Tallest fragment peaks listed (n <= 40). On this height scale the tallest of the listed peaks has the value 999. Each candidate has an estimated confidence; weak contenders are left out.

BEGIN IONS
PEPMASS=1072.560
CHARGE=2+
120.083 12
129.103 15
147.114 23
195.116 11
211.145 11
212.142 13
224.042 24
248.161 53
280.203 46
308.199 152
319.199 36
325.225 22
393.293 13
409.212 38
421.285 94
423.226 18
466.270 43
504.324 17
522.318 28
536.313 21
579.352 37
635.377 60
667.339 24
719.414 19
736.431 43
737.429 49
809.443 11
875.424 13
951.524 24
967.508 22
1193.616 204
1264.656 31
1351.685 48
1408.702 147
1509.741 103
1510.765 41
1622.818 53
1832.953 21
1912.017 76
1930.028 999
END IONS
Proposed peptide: VDPPILTGSAPEGTTELFATK, 99%
PTMs: none; Monoisotopic mass: 2143.1049 Da; Matched intensity: 88%; Protein: Asparagine--tRNA ligase (asnS, P39772); Residues: 152-172; Taxon: Bacillus subtilis; Precursor neutral mass: 2143.105 Da
Annotation: 120.083: immonium F, 129.103: y1-H2O, 147.114: y1, 211.145: int PI, 248.161: y2, 308.199: int PPI, 319.199: y3, 409.212: b4, 421.285: int PPIL, 423.226: int DPPI, 466.270: y4, 579.352: y5, 635.377: b6, 667.339: y13-H2O²⁺, 736.431: b7, 809.443: y7, 951.524: b10, 967.508: y9, 1193.616: y11, 1264.656: y12, 1351.685: y13, 1408.702: y14, 1509.741: y15, 1622.818: y16, 1832.953: y18, 1912.017: y19-H2O, 1930.028: y19

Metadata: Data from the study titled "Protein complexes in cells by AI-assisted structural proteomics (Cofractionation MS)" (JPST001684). Organism(s): Bacillus subtilis subsp. subtilis str. 168. Recorded for this sample: strain: 168. Digestion was done with trypsin. Acquisition instrument: Q Exactive.